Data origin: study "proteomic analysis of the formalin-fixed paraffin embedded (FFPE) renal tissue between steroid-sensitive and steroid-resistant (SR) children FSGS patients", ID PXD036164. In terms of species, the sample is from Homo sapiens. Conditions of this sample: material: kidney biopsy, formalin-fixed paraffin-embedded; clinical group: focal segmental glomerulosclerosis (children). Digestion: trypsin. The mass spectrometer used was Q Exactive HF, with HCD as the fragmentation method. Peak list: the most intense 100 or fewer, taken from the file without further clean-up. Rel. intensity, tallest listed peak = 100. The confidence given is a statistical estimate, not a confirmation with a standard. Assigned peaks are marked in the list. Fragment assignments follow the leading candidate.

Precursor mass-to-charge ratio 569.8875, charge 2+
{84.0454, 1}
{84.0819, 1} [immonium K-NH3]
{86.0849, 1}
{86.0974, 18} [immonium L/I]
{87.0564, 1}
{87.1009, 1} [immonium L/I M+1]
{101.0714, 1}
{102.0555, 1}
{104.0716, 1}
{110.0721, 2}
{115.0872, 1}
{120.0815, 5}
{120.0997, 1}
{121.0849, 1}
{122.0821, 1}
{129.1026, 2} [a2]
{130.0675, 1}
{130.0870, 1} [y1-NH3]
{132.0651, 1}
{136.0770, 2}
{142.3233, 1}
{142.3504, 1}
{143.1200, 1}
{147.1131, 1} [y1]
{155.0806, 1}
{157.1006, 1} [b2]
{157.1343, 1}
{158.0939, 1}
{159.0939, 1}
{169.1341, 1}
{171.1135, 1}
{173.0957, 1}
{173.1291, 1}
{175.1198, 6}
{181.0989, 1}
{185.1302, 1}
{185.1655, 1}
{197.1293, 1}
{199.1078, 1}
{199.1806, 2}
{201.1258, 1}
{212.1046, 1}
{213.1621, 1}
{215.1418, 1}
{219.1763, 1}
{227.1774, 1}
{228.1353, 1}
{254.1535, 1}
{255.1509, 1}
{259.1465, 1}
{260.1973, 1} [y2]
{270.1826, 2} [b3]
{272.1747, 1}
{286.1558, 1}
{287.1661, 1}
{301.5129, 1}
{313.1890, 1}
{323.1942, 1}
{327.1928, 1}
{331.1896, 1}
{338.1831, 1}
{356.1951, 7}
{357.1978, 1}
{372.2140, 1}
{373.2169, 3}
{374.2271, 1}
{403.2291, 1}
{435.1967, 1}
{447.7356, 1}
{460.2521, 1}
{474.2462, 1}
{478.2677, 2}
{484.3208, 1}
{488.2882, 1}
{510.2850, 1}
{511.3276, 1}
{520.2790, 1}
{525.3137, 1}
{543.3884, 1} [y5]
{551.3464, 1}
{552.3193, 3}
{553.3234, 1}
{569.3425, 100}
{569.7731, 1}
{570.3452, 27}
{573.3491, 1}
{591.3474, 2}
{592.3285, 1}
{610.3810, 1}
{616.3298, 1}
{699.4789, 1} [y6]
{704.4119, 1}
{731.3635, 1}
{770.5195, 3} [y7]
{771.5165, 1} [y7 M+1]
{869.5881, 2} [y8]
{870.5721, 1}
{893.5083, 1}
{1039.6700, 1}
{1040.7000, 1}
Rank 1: VGLVAK[+27.9949]GLLLK (0.75)
Neutral mass: 1137.760 Da